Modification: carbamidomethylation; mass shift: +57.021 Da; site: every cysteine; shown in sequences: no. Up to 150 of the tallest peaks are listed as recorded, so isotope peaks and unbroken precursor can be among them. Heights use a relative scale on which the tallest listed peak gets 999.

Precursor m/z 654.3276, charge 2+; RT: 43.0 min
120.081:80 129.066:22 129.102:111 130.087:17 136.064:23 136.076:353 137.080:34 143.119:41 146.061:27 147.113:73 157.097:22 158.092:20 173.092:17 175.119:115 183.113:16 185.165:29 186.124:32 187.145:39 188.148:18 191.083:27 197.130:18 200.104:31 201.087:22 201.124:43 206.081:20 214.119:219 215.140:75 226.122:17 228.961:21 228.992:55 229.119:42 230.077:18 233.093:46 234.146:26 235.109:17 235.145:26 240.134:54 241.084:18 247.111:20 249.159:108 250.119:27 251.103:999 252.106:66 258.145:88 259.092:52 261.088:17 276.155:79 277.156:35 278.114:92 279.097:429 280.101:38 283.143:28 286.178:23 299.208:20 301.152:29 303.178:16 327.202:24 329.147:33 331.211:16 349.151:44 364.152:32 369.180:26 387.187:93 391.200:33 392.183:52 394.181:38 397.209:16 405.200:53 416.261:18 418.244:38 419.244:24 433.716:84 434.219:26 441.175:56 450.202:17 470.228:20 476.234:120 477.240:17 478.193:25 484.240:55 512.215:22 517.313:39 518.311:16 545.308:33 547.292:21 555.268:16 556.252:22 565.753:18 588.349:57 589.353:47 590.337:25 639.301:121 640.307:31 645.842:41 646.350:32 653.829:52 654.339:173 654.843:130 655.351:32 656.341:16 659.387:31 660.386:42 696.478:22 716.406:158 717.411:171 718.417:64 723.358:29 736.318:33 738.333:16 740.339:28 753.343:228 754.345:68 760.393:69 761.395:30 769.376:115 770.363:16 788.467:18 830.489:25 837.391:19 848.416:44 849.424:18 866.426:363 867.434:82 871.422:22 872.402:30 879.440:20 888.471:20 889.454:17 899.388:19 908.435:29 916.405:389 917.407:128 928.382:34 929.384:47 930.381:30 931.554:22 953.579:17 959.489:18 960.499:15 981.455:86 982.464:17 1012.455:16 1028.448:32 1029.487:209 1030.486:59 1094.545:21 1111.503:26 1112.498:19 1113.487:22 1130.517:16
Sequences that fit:
* GGVIDPN[Deamidated]GLSYSK, highly likely, 95%
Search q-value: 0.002
Peaks accounted for:
- y(1)-H2O, 129.102
- y(1)-NH3, 130.087
- immonium Y, 136.076
- immonium Y 13C, 137.080
- y(1), 147.113
- a(3), 186.124
- b(3), 214.119
- y(2), 234.146
- int. GLS-H2O, 240.134
- int. GLS, 258.145
- a(4), 299.208
- b(4), 327.202
- y(3), 397.209
- y(8)^2, 433.716
- y(8)^2 13C, 434.219
- int. PN[Deamidated]GLS, 470.228
- y(4), 484.240
- y(7), 769.376
- y(8)-H2O, 848.416
- y(8)-H2O 13C, 849.424
- y(8), 866.426
- y(8) 13C, 867.434
- y(9), 981.455
- y(9) 13C, 982.464
- y(10), 1094.545

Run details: Enzyme: trypsin. Mass spectrometer: Orbitrap Exploris 480. Fragmentation method: HCD.